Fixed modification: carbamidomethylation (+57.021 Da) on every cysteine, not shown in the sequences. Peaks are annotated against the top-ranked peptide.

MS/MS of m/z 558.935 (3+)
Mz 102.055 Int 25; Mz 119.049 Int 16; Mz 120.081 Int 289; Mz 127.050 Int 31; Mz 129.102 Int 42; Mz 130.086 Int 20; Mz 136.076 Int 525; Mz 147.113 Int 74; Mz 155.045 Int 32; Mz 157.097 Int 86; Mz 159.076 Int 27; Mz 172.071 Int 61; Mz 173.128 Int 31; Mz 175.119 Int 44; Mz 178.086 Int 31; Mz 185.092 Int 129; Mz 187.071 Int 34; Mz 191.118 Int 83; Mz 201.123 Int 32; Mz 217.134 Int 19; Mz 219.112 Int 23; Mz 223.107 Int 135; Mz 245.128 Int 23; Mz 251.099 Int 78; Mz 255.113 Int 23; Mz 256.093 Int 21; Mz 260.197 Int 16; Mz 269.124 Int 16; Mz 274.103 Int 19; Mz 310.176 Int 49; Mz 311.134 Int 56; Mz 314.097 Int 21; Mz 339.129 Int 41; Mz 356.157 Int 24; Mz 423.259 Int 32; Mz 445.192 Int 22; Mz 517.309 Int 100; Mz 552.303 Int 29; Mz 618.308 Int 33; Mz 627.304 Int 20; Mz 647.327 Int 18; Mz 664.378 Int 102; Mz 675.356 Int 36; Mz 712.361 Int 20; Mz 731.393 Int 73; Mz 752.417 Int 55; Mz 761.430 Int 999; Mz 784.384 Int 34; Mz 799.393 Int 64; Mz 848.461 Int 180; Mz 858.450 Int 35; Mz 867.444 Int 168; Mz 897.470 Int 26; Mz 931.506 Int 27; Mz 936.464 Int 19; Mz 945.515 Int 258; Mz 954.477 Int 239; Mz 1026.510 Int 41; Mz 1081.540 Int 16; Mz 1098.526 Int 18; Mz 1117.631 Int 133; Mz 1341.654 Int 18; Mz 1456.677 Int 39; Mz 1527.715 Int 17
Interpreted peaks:
immonium E	102.055
immonium F	120.081
y1-H2O	129.102
y1-NH3	130.086
y1	147.113
a2	191.118
b2	219.112
y5	647.327
y6	784.384
y7	897.470
y8	1026.510
y11	1341.654
y12	1456.677
y13	1527.715
First choice: FADSEVELHEEIEK
How sure: very likely
Close rivals: none
PTMs: none
Backbone bonds with an ion: 8 of 13
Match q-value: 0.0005
Precursor neutral mass: 1673.783 Da

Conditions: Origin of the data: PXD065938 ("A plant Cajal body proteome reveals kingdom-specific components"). The sample under study is from Nicotiana benthamiana. Conditions of this sample: material: leaf nuclear fractions and isolated Cajal bodies; extract: fluorescence-activated sorted nuclei and particles, crosslink reversed; method: label-free, Orbitrap Exploris 480, top20 HCD; pooled peak list. Cleaved with trypsin. Multiply charged fragments may be listed at their singly charged m/z, since the data were charge-deconvoluted.